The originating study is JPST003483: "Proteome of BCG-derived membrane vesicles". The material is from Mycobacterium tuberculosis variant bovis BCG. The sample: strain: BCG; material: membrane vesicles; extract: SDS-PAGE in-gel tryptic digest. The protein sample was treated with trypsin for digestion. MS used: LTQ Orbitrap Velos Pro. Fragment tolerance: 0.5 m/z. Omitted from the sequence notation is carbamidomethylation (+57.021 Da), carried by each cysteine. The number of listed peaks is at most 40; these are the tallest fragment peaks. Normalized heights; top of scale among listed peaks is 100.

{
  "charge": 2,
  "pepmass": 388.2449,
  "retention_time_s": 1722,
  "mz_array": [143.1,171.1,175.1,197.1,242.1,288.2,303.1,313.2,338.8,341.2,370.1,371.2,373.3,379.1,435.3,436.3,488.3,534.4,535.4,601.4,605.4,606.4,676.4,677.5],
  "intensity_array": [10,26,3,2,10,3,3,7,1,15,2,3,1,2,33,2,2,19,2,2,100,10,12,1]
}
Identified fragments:
- y1 +R, 175.1
- y2 +L, 288.2
- y3 +F, 435.3
- y4 +V, 534.4
- y5 +A, 605.4
- y5(2+), 303.1
- y6 +A, 676.4
- b2 +VA, 171.1
- b3 +A, 242.1
- b4 +V, 341.2
- b5 +F, 488.3
- b6 +L, 601.4
- a2, 143.1
- a4, 313.2
- y3 13C, 436.3
- y4 13C, 535.4
- y5 13C, 606.4
- y6 13C, 677.5
Hits:
  VAAVFLR	very high
Formula: C37H62N10O8
Calculated mass: 774.4752 Da
Matched intensity: 96%
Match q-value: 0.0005
Observed mass: 774.475 Da